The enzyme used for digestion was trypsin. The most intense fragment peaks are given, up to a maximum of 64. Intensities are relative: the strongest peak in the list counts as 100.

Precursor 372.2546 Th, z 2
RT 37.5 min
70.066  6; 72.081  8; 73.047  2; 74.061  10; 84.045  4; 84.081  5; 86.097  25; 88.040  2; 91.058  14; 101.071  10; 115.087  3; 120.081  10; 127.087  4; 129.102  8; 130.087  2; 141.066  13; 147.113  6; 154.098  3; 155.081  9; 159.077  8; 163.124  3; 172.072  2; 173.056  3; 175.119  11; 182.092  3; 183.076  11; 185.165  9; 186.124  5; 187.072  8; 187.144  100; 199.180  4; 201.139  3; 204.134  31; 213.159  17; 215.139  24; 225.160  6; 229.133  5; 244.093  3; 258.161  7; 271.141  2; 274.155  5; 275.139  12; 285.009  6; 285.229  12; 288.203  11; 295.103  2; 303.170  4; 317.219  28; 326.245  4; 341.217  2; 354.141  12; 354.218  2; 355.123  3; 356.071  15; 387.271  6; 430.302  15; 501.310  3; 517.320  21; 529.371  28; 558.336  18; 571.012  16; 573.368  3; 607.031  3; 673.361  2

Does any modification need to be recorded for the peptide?
None.

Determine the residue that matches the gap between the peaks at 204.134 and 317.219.
Between the peaks lies a gap of 113.085, matching leucine or isoleucine (L/I), for which the residue mass is 113.084.

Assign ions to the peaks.
147.113 is y1, 204.134 is y2, 317.219 is y3, 430.302 is y4, 529.371 is y5, 215.139 is b2, 129.102 is y1-H2O, 130.087 is y1-NH3, 186.124 is y2-H2O, 74.061 is a1, 187.144 is a2, 185.165 is int(LV-CO), 213.159 is int(LV), 326.245 is int(LVL), 72.081 is immonium V, 84.081 is immonium K-NH3, 86.097 is immonium L/I

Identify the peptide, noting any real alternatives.
TLVLIGK
Conf.: 99%